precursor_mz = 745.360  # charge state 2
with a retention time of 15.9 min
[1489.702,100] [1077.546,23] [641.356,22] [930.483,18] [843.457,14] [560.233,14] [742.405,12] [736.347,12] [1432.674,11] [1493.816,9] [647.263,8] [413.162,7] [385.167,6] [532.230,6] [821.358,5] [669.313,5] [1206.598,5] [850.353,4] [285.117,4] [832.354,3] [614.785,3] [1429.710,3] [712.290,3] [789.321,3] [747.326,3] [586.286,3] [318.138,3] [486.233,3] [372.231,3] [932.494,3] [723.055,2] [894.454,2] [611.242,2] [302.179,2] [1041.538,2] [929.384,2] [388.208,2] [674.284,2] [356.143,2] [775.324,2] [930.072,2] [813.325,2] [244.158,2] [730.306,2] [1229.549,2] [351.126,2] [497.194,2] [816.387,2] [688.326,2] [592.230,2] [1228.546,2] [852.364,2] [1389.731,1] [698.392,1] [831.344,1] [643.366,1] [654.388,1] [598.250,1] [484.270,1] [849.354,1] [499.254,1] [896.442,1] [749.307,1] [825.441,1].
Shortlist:
1) GPEEFSTTPATQPK - very strong, 99%
Modified residues: none
Chemical formula: C65H100N16O24
Theoretical neutral mass: 1488.7096 Da
Matched intensity: 72%
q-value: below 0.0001
Measured neutral mass: 1488.705 Da
Fragment matches:
y3 372.231
y6 641.356
y7 742.405
y8 843.457
y9 930.483
y10 1077.546
y11 1206.598
y13 1432.674
b4 413.162
b5 560.233
b6 647.263
b8 849.354
y8-18 825.441
b7-18 730.306
b8-18 831.344
b12-18 1228.546
b12-17 1229.549
a4 385.167
a8 821.358
prec-18(2+) 736.347
prec 1489.702
internal PEE 356.143

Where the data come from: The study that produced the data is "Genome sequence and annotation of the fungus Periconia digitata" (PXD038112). The origin of the sample is Periconia digitata. Sample conditions: strain: Y3 (CNCM I-4278); material: mycelium. Protein cleavage by trypsin. The data come from timsTOF Pro.